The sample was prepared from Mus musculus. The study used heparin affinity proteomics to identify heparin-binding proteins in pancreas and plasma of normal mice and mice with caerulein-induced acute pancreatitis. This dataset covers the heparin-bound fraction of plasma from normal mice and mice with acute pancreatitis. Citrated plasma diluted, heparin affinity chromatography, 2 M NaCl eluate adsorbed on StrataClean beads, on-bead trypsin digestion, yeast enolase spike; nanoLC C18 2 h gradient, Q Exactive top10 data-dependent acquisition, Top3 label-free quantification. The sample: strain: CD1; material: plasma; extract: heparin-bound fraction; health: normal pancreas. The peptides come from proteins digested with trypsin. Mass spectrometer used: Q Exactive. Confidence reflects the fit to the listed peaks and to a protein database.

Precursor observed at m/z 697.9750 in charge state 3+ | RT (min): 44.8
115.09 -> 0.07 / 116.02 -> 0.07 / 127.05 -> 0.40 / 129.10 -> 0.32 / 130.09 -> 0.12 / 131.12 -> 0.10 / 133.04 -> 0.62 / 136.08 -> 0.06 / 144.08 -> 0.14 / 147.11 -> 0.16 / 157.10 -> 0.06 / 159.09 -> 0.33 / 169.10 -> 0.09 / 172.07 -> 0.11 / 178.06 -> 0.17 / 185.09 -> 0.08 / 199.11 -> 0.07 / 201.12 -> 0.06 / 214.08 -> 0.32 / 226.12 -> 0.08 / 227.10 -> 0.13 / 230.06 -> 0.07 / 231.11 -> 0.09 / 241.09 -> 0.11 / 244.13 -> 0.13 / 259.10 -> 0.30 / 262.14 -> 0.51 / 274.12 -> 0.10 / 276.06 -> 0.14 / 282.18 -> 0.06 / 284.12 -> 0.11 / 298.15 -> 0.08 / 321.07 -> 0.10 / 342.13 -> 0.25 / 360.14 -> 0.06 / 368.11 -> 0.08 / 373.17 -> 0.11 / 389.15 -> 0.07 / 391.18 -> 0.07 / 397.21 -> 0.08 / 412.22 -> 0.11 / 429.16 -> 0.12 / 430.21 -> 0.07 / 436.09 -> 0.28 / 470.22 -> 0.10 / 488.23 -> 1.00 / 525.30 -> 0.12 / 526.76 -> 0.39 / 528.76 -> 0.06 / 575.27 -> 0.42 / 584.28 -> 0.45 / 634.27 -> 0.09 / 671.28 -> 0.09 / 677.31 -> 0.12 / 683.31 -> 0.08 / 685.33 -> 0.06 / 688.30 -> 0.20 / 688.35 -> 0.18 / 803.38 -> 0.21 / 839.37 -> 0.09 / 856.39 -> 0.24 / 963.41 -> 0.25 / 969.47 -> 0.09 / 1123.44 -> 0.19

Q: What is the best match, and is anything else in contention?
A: [Carbamidomethyl]-NSWKDPALC[Carbamidomethyl]C[Carbamidomethyl]DLSPEDK
How sure: 90%

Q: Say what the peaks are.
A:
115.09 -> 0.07 none / 116.02 -> 0.07 none / 127.05 -> 0.40 none / 129.10 -> 0.32 y1-H2O / 130.09 -> 0.12 y1-NH3 / 131.12 -> 0.10 none / 133.04 -> 0.62 immonium C(cam) / 136.08 -> 0.06 none / 144.08 -> 0.14 a1 / 147.11 -> 0.16 y1 / 157.10 -> 0.06 internal-SP-CO / 159.09 -> 0.33 immonium W / 169.10 -> 0.09 internal-PA / 172.07 -> 0.11 b1 / 178.06 -> 0.17 none / 185.09 -> 0.08 internal-SP / 199.11 -> 0.07 internal-PE-CO / 201.12 -> 0.06 internal-LS / 214.08 -> 0.32 none / 226.12 -> 0.08 none / 227.10 -> 0.13 internal-PE / 230.06 -> 0.07 none / 231.11 -> 0.09 a2 / 241.09 -> 0.11 b2-H2O / 244.13 -> 0.13 y2-H2O / 259.10 -> 0.30 b2 / 262.14 -> 0.51 y2 / 274.12 -> 0.10 internal-SW / 276.06 -> 0.14 internal-C[Carbamidomethyl]D / 282.18 -> 0.06 internal-PAL / 284.12 -> 0.11 internal-DPA / 298.15 -> 0.08 none / 321.07 -> 0.10 internal-C[Carbamidomethyl]C[Carbamidomethyl] / 342.13 -> 0.25 internal-PED / 360.14 -> 0.06 none / 368.11 -> 0.08 none / 373.17 -> 0.11 y3-H2O / 389.15 -> 0.07 internal-C[Carbamidomethyl]DL / 391.18 -> 0.07 y3 / 397.21 -> 0.08 internal-DPAL / 412.22 -> 0.11 internal-KDPA / 429.16 -> 0.12 internal-SPED / 430.21 -> 0.07 internal-WKD / 436.09 -> 0.28 internal-C[Carbamidomethyl]C[Carbamidomethyl]D / 470.22 -> 0.10 y4-H2O / 488.23 -> 1.00 y4 / 525.30 -> 0.12 none / 526.76 -> 0.39 none / 528.76 -> 0.06 none / 575.27 -> 0.42 y5 / 584.28 -> 0.45 none / 634.27 -> 0.09 none / 671.28 -> 0.09 b5-NH3 / 677.31 -> 0.12 none / 683.31 -> 0.08 none / 685.33 -> 0.06 none / 688.30 -> 0.20 b5 / 688.35 -> 0.18 y6 / 803.38 -> 0.21 y7 / 839.37 -> 0.09 b7-NH3 / 856.39 -> 0.24 b7 / 963.41 -> 0.25 y8 / 969.47 -> 0.09 b8 / 1123.44 -> 0.19 y9

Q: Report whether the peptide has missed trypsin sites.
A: 1 missed: after K4.

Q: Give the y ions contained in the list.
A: y1, y2, y3, y4, y5, y6, y7, y8 and y9.